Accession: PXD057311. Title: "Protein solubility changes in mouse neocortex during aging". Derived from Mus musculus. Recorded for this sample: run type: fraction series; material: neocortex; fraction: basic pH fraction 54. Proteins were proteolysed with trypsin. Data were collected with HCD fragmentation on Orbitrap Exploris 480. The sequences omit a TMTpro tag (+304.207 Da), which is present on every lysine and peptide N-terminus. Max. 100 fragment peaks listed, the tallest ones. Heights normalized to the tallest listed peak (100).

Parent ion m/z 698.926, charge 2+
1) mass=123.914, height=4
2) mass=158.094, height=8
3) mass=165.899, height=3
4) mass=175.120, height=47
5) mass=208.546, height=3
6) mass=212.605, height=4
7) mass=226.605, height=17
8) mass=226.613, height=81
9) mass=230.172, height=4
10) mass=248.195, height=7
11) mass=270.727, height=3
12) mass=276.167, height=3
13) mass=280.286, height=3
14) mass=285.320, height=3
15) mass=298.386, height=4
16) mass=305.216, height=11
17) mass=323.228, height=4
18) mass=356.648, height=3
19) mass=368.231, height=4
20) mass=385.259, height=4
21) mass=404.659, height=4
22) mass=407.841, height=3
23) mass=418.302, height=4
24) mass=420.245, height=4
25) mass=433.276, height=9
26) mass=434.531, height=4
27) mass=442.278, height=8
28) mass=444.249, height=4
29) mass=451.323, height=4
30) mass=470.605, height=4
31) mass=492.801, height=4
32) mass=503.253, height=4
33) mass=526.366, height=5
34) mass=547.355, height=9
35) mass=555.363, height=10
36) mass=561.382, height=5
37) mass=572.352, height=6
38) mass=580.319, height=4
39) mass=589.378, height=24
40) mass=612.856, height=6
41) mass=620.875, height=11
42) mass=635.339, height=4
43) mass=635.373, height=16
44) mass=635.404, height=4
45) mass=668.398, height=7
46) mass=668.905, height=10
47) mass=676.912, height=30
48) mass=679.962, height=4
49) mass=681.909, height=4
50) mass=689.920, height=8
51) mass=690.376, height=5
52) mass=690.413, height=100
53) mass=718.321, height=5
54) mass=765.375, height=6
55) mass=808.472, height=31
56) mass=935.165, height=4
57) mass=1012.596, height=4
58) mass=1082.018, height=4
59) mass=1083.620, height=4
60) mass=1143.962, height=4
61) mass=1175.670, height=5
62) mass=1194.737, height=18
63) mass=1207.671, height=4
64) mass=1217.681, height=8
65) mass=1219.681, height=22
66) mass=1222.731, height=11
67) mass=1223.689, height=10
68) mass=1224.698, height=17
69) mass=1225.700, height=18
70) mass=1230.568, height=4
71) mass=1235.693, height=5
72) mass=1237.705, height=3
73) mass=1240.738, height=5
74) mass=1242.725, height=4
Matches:
1) QRPPQTPLR, probability 0.80
2) none of these, probability 0.20
What each peak is: 158.094 -> y1-NH3; 175.120 -> y1; 305.216 -> tag ion; 368.231 -> y3-NH3; 385.259 -> y3; 433.276 -> b1; 561.382 -> a2; 572.352 -> b2-NH3; 589.378 -> b2; 689.920 -> parent-H2O²⁺; 690.413 -> parent-NH3²⁺; 808.472 -> y7; 1012.596 -> b6; 1194.737 -> a8; 1222.731 -> b8